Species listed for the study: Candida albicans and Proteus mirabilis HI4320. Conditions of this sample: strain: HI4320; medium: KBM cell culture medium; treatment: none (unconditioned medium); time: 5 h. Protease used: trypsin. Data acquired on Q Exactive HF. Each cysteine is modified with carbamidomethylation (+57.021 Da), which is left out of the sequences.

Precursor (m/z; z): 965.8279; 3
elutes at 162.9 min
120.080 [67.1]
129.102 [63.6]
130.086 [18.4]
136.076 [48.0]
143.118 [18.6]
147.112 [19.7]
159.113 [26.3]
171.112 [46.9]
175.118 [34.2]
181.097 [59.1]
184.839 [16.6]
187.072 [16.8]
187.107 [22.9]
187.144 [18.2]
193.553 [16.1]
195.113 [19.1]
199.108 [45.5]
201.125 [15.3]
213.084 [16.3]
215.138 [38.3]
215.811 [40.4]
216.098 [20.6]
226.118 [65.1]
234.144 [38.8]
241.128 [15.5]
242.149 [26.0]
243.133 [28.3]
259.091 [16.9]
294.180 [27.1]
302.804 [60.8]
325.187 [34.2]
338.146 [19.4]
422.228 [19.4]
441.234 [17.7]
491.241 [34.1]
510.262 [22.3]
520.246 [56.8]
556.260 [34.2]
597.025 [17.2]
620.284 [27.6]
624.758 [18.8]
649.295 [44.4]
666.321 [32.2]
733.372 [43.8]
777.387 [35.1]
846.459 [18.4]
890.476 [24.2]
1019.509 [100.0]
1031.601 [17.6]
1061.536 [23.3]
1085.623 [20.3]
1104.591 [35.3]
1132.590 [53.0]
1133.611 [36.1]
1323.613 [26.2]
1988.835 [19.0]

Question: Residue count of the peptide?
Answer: Residues: 24.

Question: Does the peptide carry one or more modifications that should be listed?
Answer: None.

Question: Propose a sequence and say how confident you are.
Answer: TRFDEKLEIPTLEDFSQLLEEQSK - 0.99

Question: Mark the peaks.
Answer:
1019.509,b8
120.080,F immonium
129.102,y1-H2O
520.246,b4
1132.590,b9
649.295,b5
733.372,y6
234.144,y2
777.387,b6
556.260,internal PTLED
491.241,y4
620.284,y5
890.476,b7
1061.536,y9
510.262,b8^2
147.112,y1
130.086,y1-NH3
846.459,y7
441.234,internal EIPT
241.128,b2-NH3

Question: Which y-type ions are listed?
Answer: y1, y2, y4, y5, y6, y7 and y9.